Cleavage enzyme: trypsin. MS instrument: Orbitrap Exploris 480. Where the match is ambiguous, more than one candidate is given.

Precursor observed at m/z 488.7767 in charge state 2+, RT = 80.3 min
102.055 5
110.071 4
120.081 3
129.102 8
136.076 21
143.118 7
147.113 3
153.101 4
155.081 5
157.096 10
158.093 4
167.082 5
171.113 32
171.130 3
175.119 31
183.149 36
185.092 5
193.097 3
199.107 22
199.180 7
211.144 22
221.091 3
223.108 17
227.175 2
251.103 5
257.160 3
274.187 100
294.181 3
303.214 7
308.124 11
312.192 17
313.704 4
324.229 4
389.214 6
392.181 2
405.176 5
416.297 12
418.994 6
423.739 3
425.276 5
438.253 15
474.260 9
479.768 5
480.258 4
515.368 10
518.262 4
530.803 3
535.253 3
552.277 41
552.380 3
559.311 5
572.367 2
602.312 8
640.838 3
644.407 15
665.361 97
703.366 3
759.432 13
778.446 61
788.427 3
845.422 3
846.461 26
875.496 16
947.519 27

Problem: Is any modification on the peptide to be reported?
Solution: None to report.

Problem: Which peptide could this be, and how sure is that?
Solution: TPIIYDVR - near certain

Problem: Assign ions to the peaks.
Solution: {"274.187": "y2", "665.361": "y5", "778.446": "y6", "552.277": "y4", "183.149": "internal PI-28", "171.113": "a2", "175.119": "y1", "211.144": "internal PI", "199.107": "b2", "136.076": "imm Y", "312.192": "b3", "875.496": "y7", "438.253": "y7(2+)", "199.180": "internal II-28", "389.214": "y3", "425.276": "b4", "479.768": "prec-18(2+)", "158.093": "y1-17", "324.229": "internal PII", "480.258": "prec-17(2+)", "703.366": "b6", "294.181": "b3-18", "257.160": "y2-17", "535.253": "y4-17", "392.181": "internal IYD", "227.175": "internal II"}